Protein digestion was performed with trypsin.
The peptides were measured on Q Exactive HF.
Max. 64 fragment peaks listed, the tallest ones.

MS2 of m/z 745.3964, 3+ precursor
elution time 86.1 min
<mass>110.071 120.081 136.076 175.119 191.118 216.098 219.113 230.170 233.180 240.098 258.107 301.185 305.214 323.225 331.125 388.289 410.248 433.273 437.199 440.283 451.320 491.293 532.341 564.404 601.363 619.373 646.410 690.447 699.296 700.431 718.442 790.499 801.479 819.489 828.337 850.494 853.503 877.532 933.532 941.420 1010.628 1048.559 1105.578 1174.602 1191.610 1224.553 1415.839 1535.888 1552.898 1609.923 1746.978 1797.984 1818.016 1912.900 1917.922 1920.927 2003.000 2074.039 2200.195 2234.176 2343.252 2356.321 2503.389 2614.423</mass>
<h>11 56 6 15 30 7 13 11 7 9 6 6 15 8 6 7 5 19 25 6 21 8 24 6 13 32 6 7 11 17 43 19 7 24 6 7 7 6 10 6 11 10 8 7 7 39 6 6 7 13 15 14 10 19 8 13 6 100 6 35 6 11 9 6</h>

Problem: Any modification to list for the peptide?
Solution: Yes. Reportable: a TMTpro tag on the N-terminus and a TMTpro tag on K3.

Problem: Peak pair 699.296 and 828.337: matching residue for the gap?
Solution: The gap equals 129.041 and corresponds to glutamate (E), which has a residue mass of 129.043.

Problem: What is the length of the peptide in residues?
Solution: The peptide has 12 residues.

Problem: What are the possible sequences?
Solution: (tmtpro)-WSK(tmtpro)PWLEFDMMR
How sure: 99%
Next best: nothing close

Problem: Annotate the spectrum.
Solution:
120.081 imm F
175.119 y1
305.214 intact tag
437.199 y3
491.293 b1
699.296 y5
828.337 y6
941.420 y7
1010.628 b3
1224.553 y9
1535.888 b7
1797.984 b9
2234.176 precursor

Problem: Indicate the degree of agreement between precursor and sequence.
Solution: Calculation gives m/z 745.3964, hence an error of 0.0 ppm.

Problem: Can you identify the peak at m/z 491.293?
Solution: m/z 491.293: b1, the first residue (W), charge 1+.

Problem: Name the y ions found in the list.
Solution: y1, y3, y5, y6, y7 and y9.

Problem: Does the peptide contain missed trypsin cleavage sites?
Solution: Missed cleavages: none.